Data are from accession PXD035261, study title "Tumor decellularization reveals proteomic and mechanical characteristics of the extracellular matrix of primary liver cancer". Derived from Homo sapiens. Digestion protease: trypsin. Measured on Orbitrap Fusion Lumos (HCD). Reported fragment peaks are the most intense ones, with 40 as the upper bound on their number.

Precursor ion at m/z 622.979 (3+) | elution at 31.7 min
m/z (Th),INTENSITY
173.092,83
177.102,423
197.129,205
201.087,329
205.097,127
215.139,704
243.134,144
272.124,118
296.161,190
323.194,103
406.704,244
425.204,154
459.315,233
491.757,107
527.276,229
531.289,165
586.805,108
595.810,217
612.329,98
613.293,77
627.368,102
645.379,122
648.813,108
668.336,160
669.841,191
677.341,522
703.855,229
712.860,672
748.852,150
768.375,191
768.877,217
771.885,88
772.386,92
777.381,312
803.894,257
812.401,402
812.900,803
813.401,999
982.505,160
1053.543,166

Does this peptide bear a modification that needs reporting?
Yes. Mods: deamidation on N13.

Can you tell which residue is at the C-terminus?
K, lysine.

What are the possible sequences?
EIAEAYETLSDAN(+0.98)RRK - 99%

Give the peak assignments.
y3 459.315 | y5 645.379 | y5++ 323.194 | y9++ 531.289 | y10++ 595.810 | y11++ 677.341 | y12++ 712.860 | y13++ 777.381 | y14++ 812.900 | b2 243.134 | y10-H2O++ 586.805 | y11-H2O++ 668.336 | y12-H2O++ 703.855 | y13-H2O++ 768.375 | y14-H2O++ 803.894 | b3-H2O 296.161 | b4-H2O 425.204 | a2 215.139 | internal-AE-CO 173.092 | internal-AE 201.087 | internal-AEA 272.124 | y13-H2O++ isotope 768.877 | y14++ isotope 813.401

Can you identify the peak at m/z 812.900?
The peak at m/z 812.900 comes from y14++, that is, the last 14 residues (AEAYETLSDANRRK), charge 2+.

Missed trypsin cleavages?
The peptide has 2, after R14 and R15.

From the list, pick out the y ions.
y3, y5, y9, y10, y11, y12, y13 and y14.